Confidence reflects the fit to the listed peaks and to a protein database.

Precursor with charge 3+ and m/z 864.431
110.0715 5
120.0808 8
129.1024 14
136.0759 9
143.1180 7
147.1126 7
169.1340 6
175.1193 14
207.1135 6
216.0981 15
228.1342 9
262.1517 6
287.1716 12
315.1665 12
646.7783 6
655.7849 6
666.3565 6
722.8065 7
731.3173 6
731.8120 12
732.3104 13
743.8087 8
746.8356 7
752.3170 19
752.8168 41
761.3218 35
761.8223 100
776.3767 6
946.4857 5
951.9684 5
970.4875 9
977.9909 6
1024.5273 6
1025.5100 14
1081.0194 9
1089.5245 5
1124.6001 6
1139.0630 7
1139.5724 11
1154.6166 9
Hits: {"SAGVVQFDTTQNHFLAVGEDSQIK": "highly likely"}
Mods: none
Calculated mass: 2590.2663 Da
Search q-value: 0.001
Peak labels:
b3: 216.0981
y1-H2O: 129.1024
y18 2+: 1025.5100
b4: 315.1665
a4: 287.1716
y20 2+ isotope: 1139.5724
y19-NH3 2+: 1081.0194
imm. F: 120.0808
y1: 147.1126
y20 2+: 1139.0630
y7: 776.3767
y9: 946.4857
y17 2+: 951.9684
y19 2+: 1089.5245
imm. H: 110.0715

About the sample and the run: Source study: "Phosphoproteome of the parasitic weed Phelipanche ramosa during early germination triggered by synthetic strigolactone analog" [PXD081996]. Recorded for this sample: organism: Phelipanche ramosa; material: seeds. Protein cleavage by trypsin. Note that the data were acquired on Orbitrap Exploris 240 with HCD fragmentation.